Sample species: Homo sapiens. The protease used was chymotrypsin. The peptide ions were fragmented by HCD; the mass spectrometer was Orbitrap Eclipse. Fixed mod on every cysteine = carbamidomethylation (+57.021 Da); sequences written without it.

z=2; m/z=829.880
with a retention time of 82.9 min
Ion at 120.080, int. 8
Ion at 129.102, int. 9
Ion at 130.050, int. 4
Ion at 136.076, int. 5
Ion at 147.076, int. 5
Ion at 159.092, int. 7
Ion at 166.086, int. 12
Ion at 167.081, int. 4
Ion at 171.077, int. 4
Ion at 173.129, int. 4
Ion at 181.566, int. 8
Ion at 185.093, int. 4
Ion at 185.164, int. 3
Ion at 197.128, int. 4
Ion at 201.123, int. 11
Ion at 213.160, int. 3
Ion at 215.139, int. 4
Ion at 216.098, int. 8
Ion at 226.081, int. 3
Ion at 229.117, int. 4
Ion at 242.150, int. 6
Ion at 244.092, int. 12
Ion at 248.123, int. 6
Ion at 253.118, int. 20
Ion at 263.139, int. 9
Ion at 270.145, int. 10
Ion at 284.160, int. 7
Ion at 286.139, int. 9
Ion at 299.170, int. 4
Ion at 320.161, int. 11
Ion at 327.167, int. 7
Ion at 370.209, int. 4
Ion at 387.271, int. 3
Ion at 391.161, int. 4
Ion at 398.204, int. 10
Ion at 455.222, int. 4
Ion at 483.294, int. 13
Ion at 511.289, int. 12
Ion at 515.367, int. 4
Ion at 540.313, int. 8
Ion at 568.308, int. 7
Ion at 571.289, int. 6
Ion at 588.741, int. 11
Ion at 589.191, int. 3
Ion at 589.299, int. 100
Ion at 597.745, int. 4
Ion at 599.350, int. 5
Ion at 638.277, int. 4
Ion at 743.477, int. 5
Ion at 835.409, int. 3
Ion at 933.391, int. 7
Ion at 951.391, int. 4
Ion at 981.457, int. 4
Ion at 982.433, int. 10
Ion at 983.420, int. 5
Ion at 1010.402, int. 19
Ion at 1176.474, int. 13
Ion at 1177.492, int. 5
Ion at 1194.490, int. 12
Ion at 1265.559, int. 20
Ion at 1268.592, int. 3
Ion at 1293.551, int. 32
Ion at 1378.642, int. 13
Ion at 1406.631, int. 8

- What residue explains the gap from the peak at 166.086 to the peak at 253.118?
  A residue mass of 87.032, that of serine (S), matches the observed gap of 87.032.

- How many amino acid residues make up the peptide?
  Length: 14 residues.

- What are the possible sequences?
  {"NEFSDRCTPSVISF": "very strong"}

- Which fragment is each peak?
  166.09  y1
253.12  y2
1268.59  y11
244.09  b2
391.16  b3
1010.40  b8
1194.49  b10
597.75  b10++
1293.55  b11
1406.63  b12
226.08  b2-H2O
1176.47  b10-H2O
588.74  b10-H2O++
638.28  b11-H2O++
216.10  a2
1265.56  a11
1378.64  a12
284.16  PSV internal
286.14  TPS internal
120.08  imm. F

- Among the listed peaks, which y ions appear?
  y1, y2 and y11.

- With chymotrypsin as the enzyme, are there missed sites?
  Cleavage was missed after F3, for a total of 1.

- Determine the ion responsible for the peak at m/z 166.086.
  m/z 166.086 is labelled y1, which refers to the last residue (F), charge 1+.

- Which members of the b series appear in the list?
  b2, b3, b8, b10, b11 and b12.